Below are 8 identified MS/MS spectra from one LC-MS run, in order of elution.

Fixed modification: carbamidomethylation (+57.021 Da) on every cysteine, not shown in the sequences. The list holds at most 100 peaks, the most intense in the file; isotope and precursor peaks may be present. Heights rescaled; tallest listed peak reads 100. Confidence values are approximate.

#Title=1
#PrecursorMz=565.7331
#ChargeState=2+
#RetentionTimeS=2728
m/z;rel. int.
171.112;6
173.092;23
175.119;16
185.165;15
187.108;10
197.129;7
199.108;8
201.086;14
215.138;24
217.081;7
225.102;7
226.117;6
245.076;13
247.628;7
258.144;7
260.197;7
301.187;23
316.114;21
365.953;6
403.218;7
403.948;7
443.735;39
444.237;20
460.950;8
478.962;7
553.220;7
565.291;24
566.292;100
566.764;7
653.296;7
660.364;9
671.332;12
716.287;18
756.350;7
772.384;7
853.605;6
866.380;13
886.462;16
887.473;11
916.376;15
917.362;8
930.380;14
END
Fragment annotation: y1 (175.119) | y4 (553.220) | y5 (716.287) | y7 (930.380) | b2 (201.086) | b3 (316.114) | y7-CH4SO (866.380) | a2 (173.092)
Candidate sequences:
1) AEDVYM(ox)CAR (confidence 99%)
Matched intensity: 21%
Cleavages seen: 5 of 8
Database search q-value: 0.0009
Precursor neutral mass: 1129.452 Da

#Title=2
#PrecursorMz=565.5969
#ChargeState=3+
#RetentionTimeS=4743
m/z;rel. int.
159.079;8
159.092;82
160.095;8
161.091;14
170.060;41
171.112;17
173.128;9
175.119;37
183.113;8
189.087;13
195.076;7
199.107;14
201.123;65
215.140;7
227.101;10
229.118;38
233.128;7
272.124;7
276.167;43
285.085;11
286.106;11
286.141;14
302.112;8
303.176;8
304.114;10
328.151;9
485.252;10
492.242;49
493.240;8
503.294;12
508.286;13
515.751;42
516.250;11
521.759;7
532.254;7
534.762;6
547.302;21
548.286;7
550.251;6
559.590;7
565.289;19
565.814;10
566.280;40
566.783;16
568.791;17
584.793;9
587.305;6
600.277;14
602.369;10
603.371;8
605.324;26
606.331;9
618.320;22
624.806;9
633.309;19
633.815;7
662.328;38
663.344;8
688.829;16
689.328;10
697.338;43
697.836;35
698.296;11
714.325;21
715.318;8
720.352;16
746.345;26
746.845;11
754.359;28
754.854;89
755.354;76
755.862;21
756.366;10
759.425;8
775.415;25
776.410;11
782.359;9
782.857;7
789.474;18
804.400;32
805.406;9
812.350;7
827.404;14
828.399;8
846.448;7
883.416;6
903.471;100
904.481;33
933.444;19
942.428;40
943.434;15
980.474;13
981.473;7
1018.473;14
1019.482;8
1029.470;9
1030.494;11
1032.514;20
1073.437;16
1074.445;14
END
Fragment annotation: y1 (175.119) | y2 (276.167) | y4 (492.242) | y5 (605.324) | y6 (720.352) | y7 (883.416) | y8 (980.474) | y9++ (568.791) | y10++ (633.309) | y11++ (697.338) | y12++ (754.854) | b2 (302.112) | b5 (715.318) | y11-NH3++ (688.829) | y12-NH3++ (746.345) | b2-NH3 (285.085) | b5-NH3 (698.296) | b8-NH3 (1073.437) | prec-H2O+++ (559.590) | internal-RPYD (532.254) | Imm-W (159.092) | Imm-W isotope (160.095) | y5 isotope (606.331) | y10++ isotope (633.815) | y11-NH3++ isotope (689.328) | y11++ isotope (697.836) | y12-NH3++ isotope (746.845) | y12++ isotope (755.354) | y12++ 2nd isotope (755.862) | y12++ 3rd isotope (756.366) | y8 isotope (981.473) | b8-NH3 isotope (1074.445)
Candidate sequences:
1) WN(deam)QERPYDISETR (confidence 99%)
Matched intensity: 40%
Cleavages seen: 11 of 12
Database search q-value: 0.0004
Precursor neutral mass: 1693.769 Da

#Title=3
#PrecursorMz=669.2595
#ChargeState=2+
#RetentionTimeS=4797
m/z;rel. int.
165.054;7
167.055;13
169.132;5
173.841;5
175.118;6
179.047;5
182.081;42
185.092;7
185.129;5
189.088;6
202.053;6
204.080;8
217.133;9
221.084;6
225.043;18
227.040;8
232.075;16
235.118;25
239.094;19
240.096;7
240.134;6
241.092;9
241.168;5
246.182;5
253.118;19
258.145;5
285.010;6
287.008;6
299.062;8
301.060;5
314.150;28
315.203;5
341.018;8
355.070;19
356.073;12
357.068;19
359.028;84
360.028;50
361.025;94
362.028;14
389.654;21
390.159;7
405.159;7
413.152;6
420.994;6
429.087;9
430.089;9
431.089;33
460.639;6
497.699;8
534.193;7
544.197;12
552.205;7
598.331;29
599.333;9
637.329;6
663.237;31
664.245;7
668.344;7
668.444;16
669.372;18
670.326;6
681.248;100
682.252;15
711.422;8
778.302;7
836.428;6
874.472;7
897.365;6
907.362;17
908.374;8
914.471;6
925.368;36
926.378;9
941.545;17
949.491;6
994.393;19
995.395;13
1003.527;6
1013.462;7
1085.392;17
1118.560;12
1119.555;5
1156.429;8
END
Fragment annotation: y1 (182.081) | y2 (253.118) | y3 (413.152) | b2 (235.118) | b5 (552.205) | b6 (681.248) | b7 (778.302) | b7++ (389.654) | b8 (925.368) | b9 (1085.392) | b10 (1156.429) | b5-H2O (534.193) | b6-H2O (663.237) | b8-H2O (907.362) | internal-PFC (405.159) | b7++ isotope (390.159) | b6-H2O isotope (664.245) | b6 isotope (682.252) | b8 isotope (926.378)
Candidate sequences:
1) HPSDDEPFCAY (confidence 99%)
Matched intensity: 31%
Cleavages seen: 7 of 10
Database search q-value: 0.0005
Precursor neutral mass: 1336.504 Da

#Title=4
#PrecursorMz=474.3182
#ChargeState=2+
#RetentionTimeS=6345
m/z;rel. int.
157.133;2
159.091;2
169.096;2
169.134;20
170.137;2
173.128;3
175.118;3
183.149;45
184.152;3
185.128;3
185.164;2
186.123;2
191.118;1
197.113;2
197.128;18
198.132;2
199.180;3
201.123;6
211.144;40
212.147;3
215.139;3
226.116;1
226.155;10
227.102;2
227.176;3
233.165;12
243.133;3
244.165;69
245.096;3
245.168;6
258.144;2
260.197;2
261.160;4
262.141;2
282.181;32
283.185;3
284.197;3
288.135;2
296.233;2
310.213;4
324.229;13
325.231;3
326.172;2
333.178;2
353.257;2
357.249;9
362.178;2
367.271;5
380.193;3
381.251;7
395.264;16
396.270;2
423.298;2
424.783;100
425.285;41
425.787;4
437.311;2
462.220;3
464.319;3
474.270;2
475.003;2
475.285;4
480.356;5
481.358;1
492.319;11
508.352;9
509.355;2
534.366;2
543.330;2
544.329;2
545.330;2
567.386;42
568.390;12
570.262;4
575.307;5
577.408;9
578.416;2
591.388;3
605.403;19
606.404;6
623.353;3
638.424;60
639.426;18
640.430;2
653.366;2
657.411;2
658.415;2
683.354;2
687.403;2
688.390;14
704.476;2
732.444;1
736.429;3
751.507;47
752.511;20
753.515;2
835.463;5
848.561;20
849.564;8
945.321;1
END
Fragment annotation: y2 (244.165) | y3 (357.249) | y5 (567.386) | y5++ (284.197) | y6 (638.424) | y7 (751.507) | y8 (848.561) | y8++ (424.783) | b2 (197.128) | b3 (310.213) | b4 (381.251) | b6 (591.388) | b7 (704.476) | y2-H2O (226.155) | a2 (169.134) | a4 (353.257) | internal-LA-CO (157.133) | internal-AP (169.096) | internal-PL-CO (183.149) | internal-LA (185.128) | internal-LL-CO (199.180) | internal-PL (211.144) | internal-LL (227.176) | internal-PLA (282.181) | internal-PLL (324.229) | internal-LAPL (395.264) | internal-PLAPL (492.319) | internal-PLAPLL (605.403) | a2 isotope (170.137) | internal-PL-CO isotope (184.152) | b2 isotope (198.132) | internal-PL isotope (212.147) | y2 isotope (245.168) | internal-PLA isotope (283.185) | internal-PLL isotope (325.231) | internal-LAPL isotope (396.270) | y8++ isotope (425.285) | y8++ 2nd isotope (425.787) | y5 isotope (568.390) | internal-PLAPLL isotope (606.404) | y6 isotope (639.426) | y6 2nd isotope (640.430) | y7 isotope (752.511) | y7 2nd isotope (753.515) | y8 isotope (849.564)
Candidate sequences:
1) VPLAPLLPK (confidence 99%)
Matched intensity: 81%
Cleavages seen: 6 of 8
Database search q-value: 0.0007
Precursor neutral mass: 946.622 Da

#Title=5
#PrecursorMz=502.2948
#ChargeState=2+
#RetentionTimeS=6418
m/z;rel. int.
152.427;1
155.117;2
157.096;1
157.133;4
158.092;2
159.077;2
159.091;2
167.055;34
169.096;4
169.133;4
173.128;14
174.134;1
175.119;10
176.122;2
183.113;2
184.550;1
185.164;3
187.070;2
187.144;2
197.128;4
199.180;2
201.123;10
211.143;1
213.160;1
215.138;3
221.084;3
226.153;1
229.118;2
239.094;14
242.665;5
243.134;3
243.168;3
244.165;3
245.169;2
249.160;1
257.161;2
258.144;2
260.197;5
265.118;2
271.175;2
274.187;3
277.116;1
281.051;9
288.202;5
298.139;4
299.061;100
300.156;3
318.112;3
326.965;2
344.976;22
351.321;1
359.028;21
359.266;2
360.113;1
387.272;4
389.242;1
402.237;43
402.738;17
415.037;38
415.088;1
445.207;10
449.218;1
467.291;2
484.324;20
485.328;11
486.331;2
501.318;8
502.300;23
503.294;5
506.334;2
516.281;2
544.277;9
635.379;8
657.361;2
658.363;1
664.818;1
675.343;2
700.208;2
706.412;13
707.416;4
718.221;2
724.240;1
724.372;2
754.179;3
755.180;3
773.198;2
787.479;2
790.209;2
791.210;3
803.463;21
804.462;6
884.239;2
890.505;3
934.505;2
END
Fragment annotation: y2 (260.197) | y3 (359.266) | y4 (506.334) | y5 (635.379) | y6 (706.412) | y7 (803.463) | y7++ (402.237) | y8 (890.505) | b2 (201.123) | b2-H2O (183.113) | a2 (173.128) | internal-PAE (298.139) | internal-PAEF (445.207) | internal-PAEFV (544.277) | internal-PAEFVI (657.361) | a2 isotope (174.134) | y7++ isotope (402.738) | internal-PAEFVI isotope (658.363) | y6 isotope (707.416) | y7 isotope (804.462)
Candidate sequences:
1) LSPAEFVIK (confidence 99%)
Matched intensity: 29%
Cleavages seen: 7 of 8
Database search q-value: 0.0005
Precursor neutral mass: 1002.575 Da

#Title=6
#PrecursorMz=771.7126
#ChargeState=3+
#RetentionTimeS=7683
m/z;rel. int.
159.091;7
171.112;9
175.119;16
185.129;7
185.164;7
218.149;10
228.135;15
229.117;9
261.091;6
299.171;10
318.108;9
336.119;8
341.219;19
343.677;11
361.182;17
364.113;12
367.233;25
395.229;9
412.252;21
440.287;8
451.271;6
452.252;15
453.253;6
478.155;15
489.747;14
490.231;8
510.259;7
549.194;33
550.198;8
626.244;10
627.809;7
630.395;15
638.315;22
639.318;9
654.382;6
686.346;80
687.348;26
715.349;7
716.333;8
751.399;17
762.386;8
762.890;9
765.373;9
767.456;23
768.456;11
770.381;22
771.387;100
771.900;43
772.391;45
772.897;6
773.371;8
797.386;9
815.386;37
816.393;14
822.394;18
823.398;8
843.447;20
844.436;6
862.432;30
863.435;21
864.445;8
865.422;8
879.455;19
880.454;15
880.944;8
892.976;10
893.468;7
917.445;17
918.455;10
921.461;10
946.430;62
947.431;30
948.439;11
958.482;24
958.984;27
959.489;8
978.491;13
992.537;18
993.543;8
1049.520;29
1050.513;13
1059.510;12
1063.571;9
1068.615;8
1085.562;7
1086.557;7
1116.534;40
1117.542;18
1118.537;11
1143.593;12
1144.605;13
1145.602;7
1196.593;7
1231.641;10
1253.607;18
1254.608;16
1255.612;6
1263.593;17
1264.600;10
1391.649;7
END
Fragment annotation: y1 (175.119) | y3 (361.182) | y4 (490.231) | y6 (686.346) | y6++ (343.677) | y7 (815.386) | y8 (946.430) | y9 (1059.510) | y10 (1116.534) | y11 (1263.593) | y13 (1391.649) | b7 (765.373) | b8 (822.394) | b9 (921.461) | b10 (978.491) | b10++ (489.747) | b11 (1049.520) | b12 (1196.593) | b13 (1253.607) | b17++ (862.432) | y7-H2O (797.386) | a9 (893.468) | internal-VGA (228.135) | y6 isotope (687.348) | y7 isotope (816.393) | b8 isotope (823.398) | y8 isotope (947.431) | y8 2nd isotope (948.439) | y10 isotope (1117.542) | y10 2nd isotope (1118.537) | b13 isotope (1254.608) | b13 2nd isotope (1255.612) | y11 isotope (1264.600)
Candidate sequences:
1) VHSPACLGVGAFGIMEPVEGER at M+1 (confidence 99%)
Matched intensity: 40%
Cleavages seen: 14 of 21
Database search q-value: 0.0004
Precursor neutral mass: 2312.116 Da (M+1 peak)

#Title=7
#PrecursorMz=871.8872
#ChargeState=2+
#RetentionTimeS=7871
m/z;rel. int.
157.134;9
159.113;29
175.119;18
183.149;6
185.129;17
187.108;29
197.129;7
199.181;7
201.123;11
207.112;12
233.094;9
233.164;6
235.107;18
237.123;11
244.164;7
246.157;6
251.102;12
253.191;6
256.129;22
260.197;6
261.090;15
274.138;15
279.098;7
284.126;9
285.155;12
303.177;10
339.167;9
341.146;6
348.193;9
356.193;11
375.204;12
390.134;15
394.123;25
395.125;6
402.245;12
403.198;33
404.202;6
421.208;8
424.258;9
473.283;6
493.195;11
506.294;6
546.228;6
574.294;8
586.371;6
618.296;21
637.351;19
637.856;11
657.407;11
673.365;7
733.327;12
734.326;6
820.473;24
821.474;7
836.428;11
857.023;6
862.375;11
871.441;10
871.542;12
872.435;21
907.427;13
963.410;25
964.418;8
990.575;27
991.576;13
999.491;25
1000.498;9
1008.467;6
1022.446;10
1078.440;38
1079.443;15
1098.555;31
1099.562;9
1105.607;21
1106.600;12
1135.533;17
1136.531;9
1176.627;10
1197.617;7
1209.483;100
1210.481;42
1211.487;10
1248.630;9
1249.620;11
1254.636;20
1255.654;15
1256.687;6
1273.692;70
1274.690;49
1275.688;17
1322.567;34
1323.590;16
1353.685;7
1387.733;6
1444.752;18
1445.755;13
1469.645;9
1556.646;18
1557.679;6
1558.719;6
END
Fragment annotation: y1 (175.119) | y2 (246.157) | y3 (303.177) | y5 (618.296) | y6 (733.327) | y7 (862.375) | y8 (963.410) | y9 (1078.440) | y10 (1209.483) | y11 (1322.567) | y12 (1469.645) | y13 (1556.646) | b2 (187.108) | b3 (274.138) | b4 (421.208) | b3-H2O (256.129) | b4-H2O (403.198) | a2 (159.113) | internal-SFI (348.193) | b4-H2O isotope (404.202) | y6 isotope (734.326) | y8 isotope (964.418) | y9 isotope (1079.443) | y10 isotope (1210.481) | y10 2nd isotope (1211.487)
Candidate sequences:
1) SVSFIMDTEDWEGAR (confidence 99%)
Matched intensity: 36%
Cleavages seen: 12 of 14
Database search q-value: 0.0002
Precursor neutral mass: 1741.760 Da

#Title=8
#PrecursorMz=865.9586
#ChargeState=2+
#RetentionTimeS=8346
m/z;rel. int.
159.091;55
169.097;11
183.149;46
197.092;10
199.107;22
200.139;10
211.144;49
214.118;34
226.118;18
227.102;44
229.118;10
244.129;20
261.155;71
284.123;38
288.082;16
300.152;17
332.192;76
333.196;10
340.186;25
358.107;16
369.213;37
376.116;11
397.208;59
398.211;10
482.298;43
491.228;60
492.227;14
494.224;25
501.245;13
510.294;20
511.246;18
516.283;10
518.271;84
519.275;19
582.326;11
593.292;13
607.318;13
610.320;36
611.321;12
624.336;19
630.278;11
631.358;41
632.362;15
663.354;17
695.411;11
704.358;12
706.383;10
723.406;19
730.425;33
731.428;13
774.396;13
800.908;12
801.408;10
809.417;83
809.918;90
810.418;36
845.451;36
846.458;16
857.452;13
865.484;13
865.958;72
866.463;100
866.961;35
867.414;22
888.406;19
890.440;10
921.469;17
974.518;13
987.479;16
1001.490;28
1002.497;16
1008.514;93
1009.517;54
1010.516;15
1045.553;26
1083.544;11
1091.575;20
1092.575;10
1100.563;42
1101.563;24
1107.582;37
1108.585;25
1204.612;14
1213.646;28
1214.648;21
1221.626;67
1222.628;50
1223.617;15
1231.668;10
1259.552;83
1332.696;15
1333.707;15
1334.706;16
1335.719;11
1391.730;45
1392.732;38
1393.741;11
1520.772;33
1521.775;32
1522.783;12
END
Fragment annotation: y2 (261.155) | y3 (332.192) | y4 (518.271) | y5 (631.358) | y6 (730.425) | y7 (845.451) | y8 (1008.514) | y9 (1107.582) | y10 (1221.626) | y11 (1334.706) | y12 (1391.730) | y13 (1520.772) | y14++ (809.417) | b2 (211.144) | b3 (340.186) | b4 (397.208) | b5 (510.294) | b6 (624.336) | b7 (723.406) | b9 (1001.490) | b10 (1100.563) | b11 (1213.646) | y2-NH3 (244.129) | y4-NH3 (501.245) | y14-NH3++ (800.908) | b7-NH3 (706.383) | b10-NH3 (1083.544) | a2 (183.149) | a4 (369.213) | a5 (482.298) | a7 (695.411) | prec-NH3++ (857.452) | prec++ (865.958) | internal-PE-CO (199.107) | internal-NV (214.118) | internal-PE (227.102) | internal-PEG (284.123) | internal-EGL (300.152) | internal-PEGLNV (610.320) | Imm-W (159.091) | y3 isotope (333.196) | b4 isotope (398.211) | y4 isotope (519.275) | internal-PEGLNV isotope (611.321) | y5 isotope (632.362) | y6 isotope (731.428) | y14-NH3++ isotope (801.408) | y14++ isotope (809.918) | y14++ 2nd isotope (810.418) | y7 isotope (846.458) | prec++ isotope (866.463) | prec++ 2nd isotope (866.961) | b9 isotope (1002.497) | y8 isotope (1009.517) | y8 2nd isotope (1010.516) | b10 isotope (1101.563) | y9 isotope (1108.585) | b11 isotope (1214.648) | y10 isotope (1222.628) | y11 isotope (1335.719) | y12 isotope (1392.732) | y12 2nd isotope (1393.741) | y13 isotope (1521.775) | y13 2nd isotope (1522.783)
Candidate sequences:
1) LPEGLNVYDVLWANK (confidence 99%)
Matched intensity: 78%
Cleavages seen: 13 of 14
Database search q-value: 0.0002
Precursor neutral mass: 1729.903 Da

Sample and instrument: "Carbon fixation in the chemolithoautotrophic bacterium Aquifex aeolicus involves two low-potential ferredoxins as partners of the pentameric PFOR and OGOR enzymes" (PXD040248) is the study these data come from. The sample derives from Aquifex aeolicus. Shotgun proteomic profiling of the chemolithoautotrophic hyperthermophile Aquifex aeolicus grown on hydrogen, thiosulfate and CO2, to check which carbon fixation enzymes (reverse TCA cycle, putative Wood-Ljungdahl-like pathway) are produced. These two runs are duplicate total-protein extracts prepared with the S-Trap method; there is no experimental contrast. Conditions of this sample: strain: VF5; material: cells; medium: SME mineral medium with thiosulfate under H2/CO2; time: late exponential phase; extract: total protein extract (5% SDS), S-Trap digestion. Cleaved with trypsin. Spectra were acquired by HCD fragmentation; the instrument was Q Exactive.